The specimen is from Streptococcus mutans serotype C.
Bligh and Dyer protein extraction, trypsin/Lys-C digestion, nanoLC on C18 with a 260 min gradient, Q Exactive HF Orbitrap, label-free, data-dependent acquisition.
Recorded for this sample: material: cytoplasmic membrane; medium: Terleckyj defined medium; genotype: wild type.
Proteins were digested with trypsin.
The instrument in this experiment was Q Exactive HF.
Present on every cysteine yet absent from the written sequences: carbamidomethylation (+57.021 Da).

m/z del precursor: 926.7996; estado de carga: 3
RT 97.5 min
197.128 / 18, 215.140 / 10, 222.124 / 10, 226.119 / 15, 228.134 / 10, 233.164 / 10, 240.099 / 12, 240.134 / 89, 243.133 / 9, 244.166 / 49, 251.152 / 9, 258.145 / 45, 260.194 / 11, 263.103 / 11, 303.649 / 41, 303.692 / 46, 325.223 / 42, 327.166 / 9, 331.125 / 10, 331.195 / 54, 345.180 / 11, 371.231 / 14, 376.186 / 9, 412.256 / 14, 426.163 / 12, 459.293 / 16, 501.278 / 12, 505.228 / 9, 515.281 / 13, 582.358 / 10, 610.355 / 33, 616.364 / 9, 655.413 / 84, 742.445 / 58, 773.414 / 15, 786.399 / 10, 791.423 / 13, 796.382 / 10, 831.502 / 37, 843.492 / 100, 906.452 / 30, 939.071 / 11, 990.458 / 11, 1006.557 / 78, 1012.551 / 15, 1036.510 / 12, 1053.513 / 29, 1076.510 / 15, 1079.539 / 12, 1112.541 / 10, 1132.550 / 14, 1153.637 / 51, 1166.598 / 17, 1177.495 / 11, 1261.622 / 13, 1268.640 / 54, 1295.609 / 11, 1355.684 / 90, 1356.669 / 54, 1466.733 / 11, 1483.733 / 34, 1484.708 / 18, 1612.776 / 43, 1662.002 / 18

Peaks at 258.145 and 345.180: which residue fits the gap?
Spacing 87.035 -> serine (S), residue mass 87.032.

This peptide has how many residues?
Residues: 24.

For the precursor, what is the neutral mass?
Mass (neutral) 2777.377 Da, computed as (m/z − 1.00728) × 3.

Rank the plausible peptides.
EKSGLLYDFIEQSDFYTSPVKSPK
P(correct): 99%

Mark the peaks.
  843.49 y8+
  1355.68 y12+
  240.13 b2-H2O+
  655.41 y6+
  1006.56 y9+
  742.45 y7+
  331.20 y3+
  1268.64 y11+
  1153.64 y10+
  244.17 y2+
  258.15 b2+
  1612.78 y14+
  325.22 internal-PVK
  1483.73 y13+
  610.36 b6-H2O+
  906.45 b8+
  1053.51 b9+
  197.13 internal-PV
  1166.60 b10+
  459.29 y4+
  773.41 b7-H2O+
  412.26 internal-SPVK
  1132.55 y19++
  515.28 b5+
  791.42 b7+
  426.16 internal-YDF
  1036.51 b9-NH3+
  263.10 internal-DF
  1466.73 y13-NH3+
  345.18 b3+
  331.13 internal-QSD
  215.14 internal-IE-CO
  505.23 internal-DFIE
  327.17 b3-H2O+
  376.19 internal-DFI
  243.13 internal-IE